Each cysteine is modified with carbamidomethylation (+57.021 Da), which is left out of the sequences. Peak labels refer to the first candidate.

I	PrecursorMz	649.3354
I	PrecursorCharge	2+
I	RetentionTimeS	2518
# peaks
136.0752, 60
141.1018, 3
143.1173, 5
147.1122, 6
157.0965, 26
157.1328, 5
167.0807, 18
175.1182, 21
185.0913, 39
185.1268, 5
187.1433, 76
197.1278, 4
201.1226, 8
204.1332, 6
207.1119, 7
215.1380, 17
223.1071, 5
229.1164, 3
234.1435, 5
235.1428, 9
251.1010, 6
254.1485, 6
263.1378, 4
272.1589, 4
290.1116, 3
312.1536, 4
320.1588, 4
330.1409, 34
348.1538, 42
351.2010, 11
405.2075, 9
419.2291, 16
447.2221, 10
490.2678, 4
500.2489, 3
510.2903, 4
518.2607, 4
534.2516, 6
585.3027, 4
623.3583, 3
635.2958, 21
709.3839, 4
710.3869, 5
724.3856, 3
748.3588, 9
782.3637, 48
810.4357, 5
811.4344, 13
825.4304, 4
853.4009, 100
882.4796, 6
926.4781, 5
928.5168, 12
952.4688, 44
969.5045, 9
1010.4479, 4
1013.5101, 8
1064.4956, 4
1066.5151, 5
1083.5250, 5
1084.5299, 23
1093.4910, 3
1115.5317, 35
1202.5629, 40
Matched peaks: a2 187.14, b2 215.14, y3 351.20, y2 204.13, y1 147.11, y8 810.44, y11 1083.53, y7 709.38, b3-H2O 312.15, b2-H2O 197.13
Peptide: TLDSATSTGIFGK - 0.99
Modifications: none
Formula: C56H92N14O21
Precursor mass error: +0.1 ppm
Matched intensity: 15%
Bonds covered: 6 of 12
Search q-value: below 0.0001
Protein match: Uncharacterized protein (PHATR_46917, B5Y470)
Residues: 147-159
Organism: Phaeodactylum tricornutum
Observed mass: 1296.656 Da
Residues whose order the peaks leave open: T1-L2, D3-A5, S7-I10

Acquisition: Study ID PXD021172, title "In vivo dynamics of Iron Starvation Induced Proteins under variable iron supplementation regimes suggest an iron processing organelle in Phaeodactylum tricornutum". Source organism: Phaeodactylum tricornutum. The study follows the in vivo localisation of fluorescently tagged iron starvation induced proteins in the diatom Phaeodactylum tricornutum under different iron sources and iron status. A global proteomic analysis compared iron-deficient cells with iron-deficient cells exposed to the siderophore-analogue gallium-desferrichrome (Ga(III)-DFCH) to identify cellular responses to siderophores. Conditions of this sample: material: cells. The proteins underwent trypsin digestion. The instrument was Q Exactive Plus.